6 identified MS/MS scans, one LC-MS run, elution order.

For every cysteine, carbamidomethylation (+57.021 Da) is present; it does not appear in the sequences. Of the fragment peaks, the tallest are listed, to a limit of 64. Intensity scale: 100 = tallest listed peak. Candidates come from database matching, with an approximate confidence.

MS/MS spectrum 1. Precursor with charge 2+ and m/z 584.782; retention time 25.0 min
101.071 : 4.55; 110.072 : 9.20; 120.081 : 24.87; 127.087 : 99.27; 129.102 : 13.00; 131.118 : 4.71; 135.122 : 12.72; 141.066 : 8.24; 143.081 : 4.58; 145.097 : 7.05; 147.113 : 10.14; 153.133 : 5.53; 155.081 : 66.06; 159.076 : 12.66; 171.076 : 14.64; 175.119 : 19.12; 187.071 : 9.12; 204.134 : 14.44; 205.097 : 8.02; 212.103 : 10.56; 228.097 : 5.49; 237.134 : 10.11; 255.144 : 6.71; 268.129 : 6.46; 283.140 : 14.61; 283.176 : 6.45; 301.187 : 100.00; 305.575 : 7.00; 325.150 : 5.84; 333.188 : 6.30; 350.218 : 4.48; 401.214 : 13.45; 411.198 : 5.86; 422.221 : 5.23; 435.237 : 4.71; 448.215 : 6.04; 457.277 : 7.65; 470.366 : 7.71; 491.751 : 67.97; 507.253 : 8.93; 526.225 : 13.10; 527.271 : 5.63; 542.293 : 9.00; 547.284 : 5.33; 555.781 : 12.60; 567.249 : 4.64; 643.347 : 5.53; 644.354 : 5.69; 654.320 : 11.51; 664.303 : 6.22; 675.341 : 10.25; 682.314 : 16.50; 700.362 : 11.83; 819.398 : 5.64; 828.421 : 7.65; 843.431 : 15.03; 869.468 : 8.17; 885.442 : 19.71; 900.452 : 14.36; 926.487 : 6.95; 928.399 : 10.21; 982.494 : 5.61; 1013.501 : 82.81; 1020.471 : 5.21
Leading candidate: GEPGGAGADGVPGK
Estimated confidence: confident
Could also be: none close
Molecular formula: C48H77N15O19 | Measured neutral mass: 1167.549 Da
Fragment ions: 147.11 = y1+ | 204.13 = y2+ | 301.19 = y3+ | 457.28 = y5+ | 700.36 = y8+ | 828.42 = y10+ | 885.44 = y11+ | 982.49 = y12+ | 491.75 = y12++ | 187.07 = b2+ | 526.23 = b7+ | 129.10 = y1-H2O+ | 283.18 = y3-H2O+ | 159.08 = a2+ | 212.10 = int(PGG) | 283.14 = int(PGGA) | 411.20 = int(PGGAGA)

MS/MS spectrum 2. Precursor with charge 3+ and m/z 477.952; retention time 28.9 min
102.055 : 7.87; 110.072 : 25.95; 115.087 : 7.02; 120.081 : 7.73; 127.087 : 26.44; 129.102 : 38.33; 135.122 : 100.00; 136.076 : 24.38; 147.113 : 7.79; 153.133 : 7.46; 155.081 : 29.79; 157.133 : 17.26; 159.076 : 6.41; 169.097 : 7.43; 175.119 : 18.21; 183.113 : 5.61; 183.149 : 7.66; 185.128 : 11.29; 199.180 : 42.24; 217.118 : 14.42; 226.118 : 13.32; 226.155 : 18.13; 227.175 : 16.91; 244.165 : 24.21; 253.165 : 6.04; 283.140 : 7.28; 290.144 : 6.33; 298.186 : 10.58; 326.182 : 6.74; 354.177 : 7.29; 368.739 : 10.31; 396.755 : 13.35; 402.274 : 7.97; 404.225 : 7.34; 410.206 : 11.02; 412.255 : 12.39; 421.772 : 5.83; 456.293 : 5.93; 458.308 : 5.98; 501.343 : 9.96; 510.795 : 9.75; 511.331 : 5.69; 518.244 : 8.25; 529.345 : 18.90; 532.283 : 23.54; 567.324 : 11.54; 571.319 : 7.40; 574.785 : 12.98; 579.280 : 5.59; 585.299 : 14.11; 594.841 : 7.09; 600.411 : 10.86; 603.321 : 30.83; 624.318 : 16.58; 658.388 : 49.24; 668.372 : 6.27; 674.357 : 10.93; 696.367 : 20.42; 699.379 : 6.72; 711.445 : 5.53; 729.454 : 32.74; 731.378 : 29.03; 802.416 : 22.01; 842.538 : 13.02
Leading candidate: IRAPEEPKVPAPK
Estimated confidence: probable
Could also be: none close
Molecular formula: C65H110N18O18 | Measured neutral mass: 1430.834 Da
Fragment ions: 147.11 = y1+ | 244.17 = y2+ | 412.26 = y4+ | 368.74 = y7++ | 567.32 = b5+ | 696.37 = b6+ | 510.80 = b9++ | 594.84 = b11++ | 129.10 = y1-H2O+ | 226.16 = y2-H2O+ | 253.17 = b2-NH3+ | 127.09 = b2-NH3++ | 668.37 = a6+ | 102.06 = imm E

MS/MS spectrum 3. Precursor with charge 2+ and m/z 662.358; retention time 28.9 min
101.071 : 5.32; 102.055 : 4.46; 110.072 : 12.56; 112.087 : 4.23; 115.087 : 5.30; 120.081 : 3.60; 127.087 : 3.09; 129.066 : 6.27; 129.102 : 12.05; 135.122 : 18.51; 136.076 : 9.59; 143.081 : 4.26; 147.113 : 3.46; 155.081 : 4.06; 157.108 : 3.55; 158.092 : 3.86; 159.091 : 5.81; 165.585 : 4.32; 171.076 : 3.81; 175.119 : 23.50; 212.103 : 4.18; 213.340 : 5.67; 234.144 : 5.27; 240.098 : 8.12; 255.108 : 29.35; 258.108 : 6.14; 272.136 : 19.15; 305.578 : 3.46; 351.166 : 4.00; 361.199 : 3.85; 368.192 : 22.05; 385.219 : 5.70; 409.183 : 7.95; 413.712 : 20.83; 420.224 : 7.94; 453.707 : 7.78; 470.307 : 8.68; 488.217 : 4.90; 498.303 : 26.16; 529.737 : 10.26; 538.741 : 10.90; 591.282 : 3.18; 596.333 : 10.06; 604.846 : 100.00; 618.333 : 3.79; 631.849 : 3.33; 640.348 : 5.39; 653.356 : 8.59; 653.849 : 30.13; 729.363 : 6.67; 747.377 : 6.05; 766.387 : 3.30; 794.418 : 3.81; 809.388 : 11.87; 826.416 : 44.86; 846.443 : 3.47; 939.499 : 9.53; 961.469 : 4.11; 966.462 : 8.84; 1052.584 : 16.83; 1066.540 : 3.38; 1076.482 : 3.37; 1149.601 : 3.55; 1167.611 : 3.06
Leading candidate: DRLLPPTQNNR
Estimated confidence: confident
Could also be: none close
Molecular formula: C55H94N20O18 | Measured neutral mass: 1322.701 Da
Fragment ions: 175.12 = y1+ | 729.36 = y6+ | 826.42 = y7+ | 413.71 = y7++ | 939.50 = y8+ | 1052.58 = y9+ | 604.85 = y10++ | 272.14 = b2+ | 385.22 = b3+ | 498.30 = b4+ | 1149.60 = b10+ | 157.11 = y1-H2O+ | 158.09 = y1-NH3+ | 809.39 = y7-NH3+ | 596.33 = y10-NH3++ | 255.11 = b2-NH3+ | 368.19 = b3-NH3+ | 470.31 = a4+ | 653.36 = parent-H2O++ | 653.85 = parent-NH3++ | 101.07 = imm Q | 112.09 = imm R-NH3

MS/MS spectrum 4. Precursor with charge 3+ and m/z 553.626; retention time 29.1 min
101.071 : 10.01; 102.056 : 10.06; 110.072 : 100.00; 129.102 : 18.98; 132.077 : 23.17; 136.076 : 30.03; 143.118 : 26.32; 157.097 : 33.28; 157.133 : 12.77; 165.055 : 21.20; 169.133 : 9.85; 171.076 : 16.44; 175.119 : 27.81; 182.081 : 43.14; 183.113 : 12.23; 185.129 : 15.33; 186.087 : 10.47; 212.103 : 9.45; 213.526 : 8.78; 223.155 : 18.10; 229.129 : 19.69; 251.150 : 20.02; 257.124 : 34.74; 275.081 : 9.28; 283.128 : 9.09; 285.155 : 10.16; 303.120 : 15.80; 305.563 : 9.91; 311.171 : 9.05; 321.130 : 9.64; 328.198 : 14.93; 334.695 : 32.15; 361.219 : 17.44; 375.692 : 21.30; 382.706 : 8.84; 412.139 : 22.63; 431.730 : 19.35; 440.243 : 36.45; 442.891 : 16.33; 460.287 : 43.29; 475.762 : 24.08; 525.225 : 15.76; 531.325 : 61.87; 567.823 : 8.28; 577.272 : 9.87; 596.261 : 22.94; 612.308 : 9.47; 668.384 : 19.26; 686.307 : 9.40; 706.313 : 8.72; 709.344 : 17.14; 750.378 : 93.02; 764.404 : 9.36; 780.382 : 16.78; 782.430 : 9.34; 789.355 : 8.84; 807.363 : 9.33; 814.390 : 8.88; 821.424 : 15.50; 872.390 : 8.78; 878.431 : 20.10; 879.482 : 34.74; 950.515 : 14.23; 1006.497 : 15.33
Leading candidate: NCHLAIAPNHAVVSR
Estimated confidence: confident
Could also be: none close
Molecular formula: C70H115N25O20S | Measured neutral mass: 1657.856 Da
Fragment ions: 175.12 = y1+ | 361.22 = y3+ | 460.29 = y4+ | 531.33 = y5+ | 668.38 = y6+ | 334.70 = y6++ | 782.43 = y7+ | 879.48 = y8+ | 440.24 = y8++ | 950.52 = y9+ | 475.76 = y9++ | 567.82 = y11++ | 275.08 = b2+ | 412.14 = b3+ | 525.23 = b4+ | 596.26 = b5+ | 709.34 = b6+ | 780.38 = b7+ | 431.73 = y8-NH3++ | 157.13 = int(LA-CO) | 185.13 = int(LA) | 212.10 = int(PN) | 223.16 = int(HL-CO) | 251.15 = int(HL) | 110.07 = imm H

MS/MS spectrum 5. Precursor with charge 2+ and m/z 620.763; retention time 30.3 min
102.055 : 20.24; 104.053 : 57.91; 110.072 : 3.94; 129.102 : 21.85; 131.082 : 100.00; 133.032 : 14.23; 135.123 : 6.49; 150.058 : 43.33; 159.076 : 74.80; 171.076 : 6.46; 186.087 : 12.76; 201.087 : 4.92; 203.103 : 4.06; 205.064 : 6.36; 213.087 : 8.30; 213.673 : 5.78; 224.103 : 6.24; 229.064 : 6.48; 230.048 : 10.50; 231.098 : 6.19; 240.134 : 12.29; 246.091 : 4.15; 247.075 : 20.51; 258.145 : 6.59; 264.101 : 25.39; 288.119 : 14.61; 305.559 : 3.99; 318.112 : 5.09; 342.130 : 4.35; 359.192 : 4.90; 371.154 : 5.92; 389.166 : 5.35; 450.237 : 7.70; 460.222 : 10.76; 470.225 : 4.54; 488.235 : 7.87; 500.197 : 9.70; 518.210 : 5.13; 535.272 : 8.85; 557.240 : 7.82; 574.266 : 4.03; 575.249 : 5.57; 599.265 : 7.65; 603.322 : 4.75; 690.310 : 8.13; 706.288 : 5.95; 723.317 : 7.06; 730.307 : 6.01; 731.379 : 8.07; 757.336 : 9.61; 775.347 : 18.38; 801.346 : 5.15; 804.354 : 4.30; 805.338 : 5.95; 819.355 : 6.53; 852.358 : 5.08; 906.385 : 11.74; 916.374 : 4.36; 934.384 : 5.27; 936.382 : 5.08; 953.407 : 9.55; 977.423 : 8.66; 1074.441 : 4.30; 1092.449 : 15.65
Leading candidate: SAETEKEMANM
Estimated confidence: confident
Could also be: none close
Molecular formula: C48H81N13O21S2 | Measured neutral mass: 1239.511 Da
Fragment ions: 150.06 = y1+ | 264.10 = y2+ | 723.32 = y6+ | 852.36 = y7+ | 953.41 = y8+ | 159.08 = b2+ | 288.12 = b3+ | 389.17 = b4+ | 518.21 = b5+ | 775.35 = b7+ | 906.39 = b8+ | 977.42 = b9+ | 246.09 = y2-H2O+ | 247.08 = y2-NH3+ | 318.11 = y3-NH3+ | 706.29 = y6-NH3+ | 936.38 = y8-NH3+ | 371.15 = b4-H2O+ | 500.20 = b5-H2O+ | 757.34 = b7-H2O+ | 1074.44 = b10-NH3+ | 131.08 = a2+ | 186.09 = int(AN) | 201.09 = int(AE) | 203.10 = int(ET-CO) | 213.09 = int(ET-H2O) | 231.10 = int(ET) | 240.13 = int(EK-H2O) | 258.15 = int(EK) | 359.19 = int(TEK) | 460.22 = int(KEMA) | 488.24 = int(ETEK) | 102.06 = imm E | 104.05 = imm M

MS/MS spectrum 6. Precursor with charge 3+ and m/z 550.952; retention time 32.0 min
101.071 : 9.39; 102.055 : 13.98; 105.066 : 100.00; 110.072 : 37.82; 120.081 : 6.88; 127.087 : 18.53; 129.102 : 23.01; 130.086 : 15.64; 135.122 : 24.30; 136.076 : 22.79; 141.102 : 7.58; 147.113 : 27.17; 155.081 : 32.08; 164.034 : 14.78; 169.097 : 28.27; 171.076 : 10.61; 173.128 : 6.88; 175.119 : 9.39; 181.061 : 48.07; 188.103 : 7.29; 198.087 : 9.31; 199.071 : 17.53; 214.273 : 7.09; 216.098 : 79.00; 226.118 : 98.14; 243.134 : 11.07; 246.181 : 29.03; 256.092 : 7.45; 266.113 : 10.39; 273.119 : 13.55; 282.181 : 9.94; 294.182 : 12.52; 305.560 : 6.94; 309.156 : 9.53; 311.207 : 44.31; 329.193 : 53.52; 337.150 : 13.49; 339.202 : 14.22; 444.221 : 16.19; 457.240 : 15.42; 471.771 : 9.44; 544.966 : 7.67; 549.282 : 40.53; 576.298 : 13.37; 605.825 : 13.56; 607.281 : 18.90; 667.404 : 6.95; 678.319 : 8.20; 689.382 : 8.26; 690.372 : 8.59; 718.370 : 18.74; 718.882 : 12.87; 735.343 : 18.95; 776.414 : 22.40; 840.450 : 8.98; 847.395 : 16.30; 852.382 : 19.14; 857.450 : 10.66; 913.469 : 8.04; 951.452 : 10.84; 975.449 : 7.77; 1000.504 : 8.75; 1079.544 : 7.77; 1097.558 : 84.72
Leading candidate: SQGPALPSHSLSNEVK
Estimated confidence: confident
Could also be: none close
Molecular formula: C70H115N21O25 | Measured neutral mass: 1649.834 Da
Fragment ions: 147.11 = y1+ | 246.18 = y2+ | 576.30 = y5+ | 689.38 = y6+ | 776.41 = y7+ | 913.47 = y8+ | 457.24 = y8++ | 1000.50 = y9+ | 1097.56 = y10+ | 549.28 = y10++ | 605.83 = y11++ | 216.10 = b2+ | 273.12 = b3+ | 129.10 = y1-H2O+ | 130.09 = y1-NH3+ | 1079.54 = y10-H2O+ | 198.09 = b2-H2O+ | 199.07 = b2-NH3+ | 256.09 = b3-NH3+ | 188.10 = a2+ | 226.12 = int(GPA) | 282.18 = int(PAL) | 339.20 = int(GPAL) | 101.07 = imm Q | 102.06 = imm E | 110.07 = imm H
Probable co-eluting peptide: IFRDGEEAGAYDGPR [z=3] - 175.12 = y1+ | 329.19 = y3+ | 444.22 = y4+ | 607.28 = y5+ | 678.32 = y6+ | 735.34 = y7+ | 847.40 = b7+ | 975.45 = b9+

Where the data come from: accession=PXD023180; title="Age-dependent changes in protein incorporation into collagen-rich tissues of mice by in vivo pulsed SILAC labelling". The sample under study is from Mus musculus. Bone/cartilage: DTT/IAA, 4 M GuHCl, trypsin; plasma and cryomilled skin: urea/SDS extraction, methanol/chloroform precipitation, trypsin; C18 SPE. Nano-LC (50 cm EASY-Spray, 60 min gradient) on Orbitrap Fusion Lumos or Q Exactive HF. Sample details: treatment: pulsed SILAC heavy lysine diet. Protease: trypsin. For these spectra the fragmentation method was HCD.